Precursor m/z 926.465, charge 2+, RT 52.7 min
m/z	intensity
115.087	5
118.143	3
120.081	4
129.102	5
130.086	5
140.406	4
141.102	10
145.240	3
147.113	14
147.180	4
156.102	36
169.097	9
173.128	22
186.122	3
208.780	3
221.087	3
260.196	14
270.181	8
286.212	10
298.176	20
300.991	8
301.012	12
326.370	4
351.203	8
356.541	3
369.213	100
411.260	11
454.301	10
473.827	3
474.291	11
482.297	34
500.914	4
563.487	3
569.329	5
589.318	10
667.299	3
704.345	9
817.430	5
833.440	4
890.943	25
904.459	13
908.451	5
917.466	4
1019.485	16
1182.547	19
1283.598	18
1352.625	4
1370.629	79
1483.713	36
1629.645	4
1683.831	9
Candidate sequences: {"APK[Lactyl]ISTYDSLDDDVIK": 0.90}
Mods: lactylation on K3
Molecular formula: C81H130N18O31
Backbone bonds with an ion: 14 of 15
Source protein: ATP synthase subunit gamma (LOC113202851, A0A6J1RXL7)
Position in protein: 206-221
Measured neutral mass: 1850.915 Da
Peaks accounted for: y1-H2O (129.102); y1-NH3 (130.086); a2 (141.102); y1 (147.113); b2 (169.097); y2 (260.196); PK[Lactyl]-CO internal (270.181); PK[Lactyl] internal (298.176); b3-H2O (351.203); b3 (369.213); PK[Lactyl]I internal (411.260); a4 (454.301); y4 (474.291); b4 (482.297); b5 (569.329); y5 (589.318); y6 (704.345); y7 (817.430); b7 (833.440); y15^2+ (890.943); y8 (904.459); parent-H2O^2+ (917.466); y9 (1019.485); y10 (1182.547); y11 (1283.598); y12-H2O (1352.625); y12 (1370.629); y13 (1483.713); y14 (1683.831)

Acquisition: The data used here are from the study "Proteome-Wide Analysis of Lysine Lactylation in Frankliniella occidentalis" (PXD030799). This sample is of Frankliniella sp. BIOUG14947-G11 origin. Cleavage enzyme: trypsin. Fragmentation: HCD; instrument: Q Exactive HF.